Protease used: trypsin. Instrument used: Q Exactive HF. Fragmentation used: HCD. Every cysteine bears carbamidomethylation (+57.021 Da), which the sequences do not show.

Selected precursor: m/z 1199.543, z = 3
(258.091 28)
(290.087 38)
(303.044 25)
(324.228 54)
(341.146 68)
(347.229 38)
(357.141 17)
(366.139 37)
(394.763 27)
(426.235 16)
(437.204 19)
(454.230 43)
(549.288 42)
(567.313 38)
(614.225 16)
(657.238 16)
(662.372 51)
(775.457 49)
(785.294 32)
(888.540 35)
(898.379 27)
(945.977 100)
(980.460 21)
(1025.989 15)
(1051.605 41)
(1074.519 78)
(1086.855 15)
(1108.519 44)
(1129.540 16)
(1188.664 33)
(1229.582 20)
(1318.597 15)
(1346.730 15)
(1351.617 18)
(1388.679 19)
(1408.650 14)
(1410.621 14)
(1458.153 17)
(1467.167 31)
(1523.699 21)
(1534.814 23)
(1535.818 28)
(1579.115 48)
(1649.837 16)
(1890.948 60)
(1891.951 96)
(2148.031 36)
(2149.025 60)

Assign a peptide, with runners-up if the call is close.
1) NEPIIIS[Phospho]DDDEQPCPGSDTSSAHYIILSDSLK (confidence 0.99)

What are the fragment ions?
| m/z | ion |
|---|---|
| 258.091 | PC internal |
| 324.228 | PII internal |
| 341.146 | b3 |
| 347.229 | y3 |
| 357.141 | PGSD internal |
| 426.235 | a4 |
| 437.204 | b4-NH3 |
| 454.230 | b4 |
| 549.288 | y5 |
| 567.313 | b5 |
| 614.225 | PCPGSD internal |
| 662.372 | y6 |
| 775.457 | y7 |
| 888.540 | y8 |
| 945.977 | y18^2+ |
| 1025.989 | y19^2+ |
| 1051.605 | y9 |
| 1074.519 | y20^2+ |
| 1129.540 | y21-H2O^2+ |
| 1188.664 | y10 |
| 1346.730 | y12 |
| 1534.814 | y14 |
| 1535.818 | y14 isotope |
| 1649.837 | y15 |
| 1890.948 | y18 |
| 1891.951 | y18 isotope |
| 2148.031 | y20 |
| 2149.025 | y20 isotope |